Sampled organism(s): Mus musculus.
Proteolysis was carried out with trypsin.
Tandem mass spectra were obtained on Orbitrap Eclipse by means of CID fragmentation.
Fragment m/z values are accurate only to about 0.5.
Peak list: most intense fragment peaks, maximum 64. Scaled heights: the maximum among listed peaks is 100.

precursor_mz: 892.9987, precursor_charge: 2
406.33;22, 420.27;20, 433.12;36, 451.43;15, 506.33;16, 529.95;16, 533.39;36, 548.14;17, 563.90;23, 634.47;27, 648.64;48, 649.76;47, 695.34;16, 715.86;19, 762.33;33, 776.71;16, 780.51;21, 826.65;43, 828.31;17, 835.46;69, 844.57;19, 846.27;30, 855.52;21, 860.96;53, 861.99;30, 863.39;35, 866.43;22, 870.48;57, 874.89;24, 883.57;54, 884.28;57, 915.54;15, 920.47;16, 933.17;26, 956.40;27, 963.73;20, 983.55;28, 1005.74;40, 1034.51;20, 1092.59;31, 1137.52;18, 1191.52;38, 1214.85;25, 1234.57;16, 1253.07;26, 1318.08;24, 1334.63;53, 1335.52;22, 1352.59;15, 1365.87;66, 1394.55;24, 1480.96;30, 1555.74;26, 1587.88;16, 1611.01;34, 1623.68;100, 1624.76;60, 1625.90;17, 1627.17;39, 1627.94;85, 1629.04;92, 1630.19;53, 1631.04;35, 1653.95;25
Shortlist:
1) [TMTpro]-DITQENSELK[TMTpro] 98%
Intensity explained: 20%; Backbone bonds with an ion: 7 of 9; Source protein: Transmembrane anterior posterior transformation protein 1 (Tapt1, Q4VBD2); Protein positions: 533-542; Protein's organism: Mus musculus; Order taken from the database: E5-N6, E8-L9
Peak annotations:
406.33;22 <?>, 420.27;20 <b1>, 433.12;36 <?>, 451.43;15 <y1>, 506.33;16 <?>, 529.95;16 <?>, 533.39;36 <b2>, 548.14;17 <?>, 563.90;23 <?>, 634.47;27 <b3>, 648.64;48 <?>, 649.76;47 <?>, 695.34;16 <?>, 715.86;19 <?>, 762.33;33 <b4>, 776.71;16 <?>, 780.51;21 <y4>, 826.65;43 <?>, 828.31;17 <?>, 835.46;69 <?>, 844.57;19 <?>, 846.27;30 <?>, 855.52;21 <?>, 860.96;53 <?>, 861.99;30 <?>, 863.39;35 <?>, 866.43;22 <?>, 870.48;57 <?>, 874.89;24 <?>, 883.57;54 <?>, 884.28;57 <parent-H2O(2+)>, 915.54;15 <?>, 920.47;16 <?>, 933.17;26 <?>, 956.40;27 <?>, 963.73;20 <?>, 983.55;28 <?>, 1005.74;40 <b6>, 1034.51;20 <?>, 1092.59;31 <b7>, 1137.52;18 <?>, 1191.52;38 <?>, 1214.85;25 <?>, 1234.57;16 <?>, 1253.07;26 <?>, 1318.08;24 <?>, 1334.63;53 <b9>, 1335.52;22 <b9 13C>, 1352.59;15 <?>, 1365.87;66 <y9>, 1394.55;24 <?>, 1480.96;30 <?>, 1555.74;26 <?>, 1587.88;16 <?>, 1611.01;34 <?>, 1623.68;100 <?>, 1624.76;60 <?>, 1625.90;17 <?>, 1627.17;39 <?>, 1627.94;85 <?>, 1629.04;92 <?>, 1630.19;53 <?>, 1631.04;35 <?>, 1653.95;25 <?>